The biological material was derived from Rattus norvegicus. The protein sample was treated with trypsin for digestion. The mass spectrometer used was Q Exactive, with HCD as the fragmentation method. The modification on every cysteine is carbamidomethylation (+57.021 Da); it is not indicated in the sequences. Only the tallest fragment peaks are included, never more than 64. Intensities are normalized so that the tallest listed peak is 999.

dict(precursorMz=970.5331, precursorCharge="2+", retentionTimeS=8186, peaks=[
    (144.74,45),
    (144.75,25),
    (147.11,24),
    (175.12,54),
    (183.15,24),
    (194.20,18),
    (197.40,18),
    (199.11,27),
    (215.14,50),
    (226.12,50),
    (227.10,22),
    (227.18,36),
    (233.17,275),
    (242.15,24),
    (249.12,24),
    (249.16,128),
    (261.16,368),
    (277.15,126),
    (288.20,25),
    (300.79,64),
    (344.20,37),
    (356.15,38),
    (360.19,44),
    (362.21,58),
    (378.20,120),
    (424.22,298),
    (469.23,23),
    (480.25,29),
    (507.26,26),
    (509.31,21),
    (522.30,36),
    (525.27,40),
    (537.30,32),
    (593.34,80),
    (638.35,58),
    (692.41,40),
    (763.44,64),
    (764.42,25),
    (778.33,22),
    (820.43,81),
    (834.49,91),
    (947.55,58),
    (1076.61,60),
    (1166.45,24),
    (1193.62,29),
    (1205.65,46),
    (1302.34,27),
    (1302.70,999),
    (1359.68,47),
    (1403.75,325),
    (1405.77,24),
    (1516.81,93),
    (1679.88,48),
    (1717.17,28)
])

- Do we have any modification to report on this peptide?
  No reportable modification.

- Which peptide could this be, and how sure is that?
  FIYITPEELAAVASFIR - firm, 99%

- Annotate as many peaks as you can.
  175.12 (y1) | 199.11 (internal TP) | 215.14 (internal IT) | 227.10 (internal PE) | 233.17 (a2) | 242.15 (internal AAV) | 249.16 (internal IY-CO) | 261.16 (b2) | 277.15 (internal IY) | 288.20 (y2) | 356.15 (internal PEE) | 360.19 (internal YIT-H2O) | 378.20 (internal YIT) | 424.22 (b3) | 469.23 (internal PEEL) | 509.31 (a4) | 522.30 (y4) | 537.30 (b4) | 593.34 (y5) | 638.35 (b5) | 692.41 (y6) | 763.44 (y7) | 834.49 (y8) | 947.55 (y9) | 1076.61 (y10) | 1205.65 (y11) | 1302.70 (y12) | 1403.75 (y13) | 1516.81 (y14) | 1679.88 (y15)

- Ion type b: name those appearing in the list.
  b2, b3, b4 and b5.

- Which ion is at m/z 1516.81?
  The peak at m/z 1516.81 is y14: the last 14 residues (ITPEELAAVASFIR), charge 1+.

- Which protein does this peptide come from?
  DDRGK domain-containing protein 1 (Ddrgk1, D3ZAS9), residues 293 to 309.